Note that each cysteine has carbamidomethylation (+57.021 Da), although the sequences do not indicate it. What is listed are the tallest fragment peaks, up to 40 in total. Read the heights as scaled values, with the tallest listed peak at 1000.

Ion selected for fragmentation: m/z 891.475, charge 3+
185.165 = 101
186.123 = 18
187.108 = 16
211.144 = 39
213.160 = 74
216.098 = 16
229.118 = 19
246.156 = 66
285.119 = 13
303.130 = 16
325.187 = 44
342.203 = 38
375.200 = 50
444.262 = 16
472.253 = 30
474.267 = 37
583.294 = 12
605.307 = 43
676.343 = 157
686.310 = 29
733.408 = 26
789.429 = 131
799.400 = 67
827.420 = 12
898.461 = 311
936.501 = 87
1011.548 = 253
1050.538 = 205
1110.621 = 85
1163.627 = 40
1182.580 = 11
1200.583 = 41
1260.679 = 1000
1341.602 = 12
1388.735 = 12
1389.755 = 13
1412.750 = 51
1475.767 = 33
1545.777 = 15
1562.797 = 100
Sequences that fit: {"IVGGKGEGEALVSSQPINFLAMVEAR": 0.99}
Modifications: none
Molecular formula: C117H194N32O37S
Intensity explained: 92%
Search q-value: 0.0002
Organism: Nitrososphaera viennensis
Precursor neutral mass: 2671.403 Da
Peaks accounted for: 185.165: a2, 186.123: internal-GK, 187.108: internal-VS, 211.144: internal-PI, 213.160: b2, 216.098: internal-SQ, 229.118: internal-VE, 246.156: y2, 285.119: internal-SSQ-H2O, 303.130: internal-SSQ, 325.187: internal-PIN, 375.200: y3, 472.253: internal-PINF, 474.267: y4, 605.307: y5, 676.343: y6, 789.429: y7, 827.420: b9, 898.461: b10, 936.501: y8, 1011.548: b11, 1050.538: y9, 1110.621: b12, 1163.627: y10, 1260.679: y11, 1388.735: y12, 1412.750: b15, 1475.767: y13, 1545.777: y14-NH3, 1562.797: y14

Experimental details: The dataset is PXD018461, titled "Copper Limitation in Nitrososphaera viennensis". Source organism: Nitrososphaera viennensis EN76. Experimental condition: strain: EN76; material: cells; treatment: copper limitation (TETA chelator); time: 13 days; extract: TRIzol protein extract. Proteins were proteolysed with trypsin. MS instrument: Q Exactive Plus. Processing: isotope clusters collapsed and converted to charge 1; other peaks left as measured.